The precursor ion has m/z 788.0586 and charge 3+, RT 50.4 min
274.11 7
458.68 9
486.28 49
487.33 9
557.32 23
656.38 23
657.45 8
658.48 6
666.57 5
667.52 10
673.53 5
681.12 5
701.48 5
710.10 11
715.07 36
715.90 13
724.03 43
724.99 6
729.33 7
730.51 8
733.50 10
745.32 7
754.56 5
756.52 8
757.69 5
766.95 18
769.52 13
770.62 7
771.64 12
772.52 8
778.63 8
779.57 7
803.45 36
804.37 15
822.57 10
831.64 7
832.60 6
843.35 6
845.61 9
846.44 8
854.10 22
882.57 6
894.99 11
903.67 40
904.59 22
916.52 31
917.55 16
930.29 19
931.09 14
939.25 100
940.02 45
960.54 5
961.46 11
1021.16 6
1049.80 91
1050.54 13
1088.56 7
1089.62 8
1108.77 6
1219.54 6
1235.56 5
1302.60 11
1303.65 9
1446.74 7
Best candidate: TYGYAYDKQENIIM(+15.99)VAPLEK, probability 0.99
Mods: oxidation on M14 | Molecular formula: C107H164N24O34S | Monoisotopic mass: 2361.1562 Da | Precursor mass error: -1.0 ppm | Neutral mass: 2361.154 Da | Residues whose order the peaks leave open: T1-Y2, Y4-Y6, D7-E10, P17-E19
Matched peaks:
274.11 7 unassigned
458.68 9 y8^2
486.28 49 y4
487.33 9 y4 isotope
557.32 23 y5
656.38 23 y6
657.45 8 y6 isotope
658.48 6 unassigned
666.57 5 unassigned
667.52 10 b11^2
673.53 5 unassigned
681.12 5 unassigned
701.48 5 unassigned
710.10 11 unassigned
715.07 36 b12-18^2
715.90 13 unassigned
724.03 43 b12^2
724.99 6 unassigned
729.33 7 unassigned
730.51 8 unassigned
733.50 10 unassigned
745.32 7 unassigned
754.56 5 unassigned
756.52 8 unassigned
757.69 5 unassigned
766.95 18 unassigned
769.52 13 unassigned
770.62 7 unassigned
771.64 12 b13-18^2
772.52 8 unassigned
778.63 8 unassigned
779.57 7 unassigned
803.45 36 y7
804.37 15 y7 isotope
822.57 10 y14^2
831.64 7 unassigned
832.60 6 unassigned
843.35 6 unassigned
845.61 9 unassigned
846.44 8 unassigned
854.10 22 b14^2
882.57 6 unassigned
894.99 11 unassigned
903.67 40 b15^2
904.59 22 unassigned
916.52 31 y8
917.55 16 y8 isotope
930.29 19 unassigned
931.09 14 unassigned
939.25 100 b16^2 or y16^2
940.02 45 unassigned
960.54 5 unassigned
961.46 11 unassigned
1021.16 6 y17^2
1049.80 91 y18^2
1050.54 13 unassigned
1088.56 7 unassigned
1089.62 8 unassigned
1108.77 6 b19^2
1219.54 6 b10
1235.56 5 unassigned
1302.60 11 unassigned
1303.65 9 unassigned
1446.74 7 b12

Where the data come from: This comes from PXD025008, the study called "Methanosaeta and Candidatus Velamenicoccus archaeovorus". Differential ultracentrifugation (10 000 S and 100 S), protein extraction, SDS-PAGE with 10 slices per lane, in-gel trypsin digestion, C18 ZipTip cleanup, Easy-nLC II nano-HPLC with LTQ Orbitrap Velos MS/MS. Experimental condition: run type: fraction series; organism: Methanosaeta and Candidatus Velamenicoccus archaeovorus (enrichment culture); material: cells; medium: methanogenic medium with limonene as carbon source; fraction: gel slice 01. The proteins underwent trypsin digestion. The mass spectrometer used was LTQ Orbitrap Velos, with CID as the fragmentation method. MS2 resolution: low (0.5 m/z tolerance).